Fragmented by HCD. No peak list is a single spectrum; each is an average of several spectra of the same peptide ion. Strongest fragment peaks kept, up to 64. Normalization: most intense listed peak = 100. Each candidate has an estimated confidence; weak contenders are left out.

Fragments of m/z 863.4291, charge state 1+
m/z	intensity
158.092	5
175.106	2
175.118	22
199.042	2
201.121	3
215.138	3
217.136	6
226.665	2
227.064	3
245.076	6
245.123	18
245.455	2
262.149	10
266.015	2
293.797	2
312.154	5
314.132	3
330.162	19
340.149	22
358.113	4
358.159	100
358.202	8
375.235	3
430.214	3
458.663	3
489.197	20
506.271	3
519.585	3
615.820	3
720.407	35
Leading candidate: D(fo)TLMISR (prob. 0.99)
Monoisotopic mass: 862.4219 Da
Marked peaks: y1 175.118, IS internal 201.121, TL internal 215.138, b2 245.076, y2 262.149, a3 330.162, b3 358.159, y3 375.235, b4 489.197, y4 506.271, y6 720.407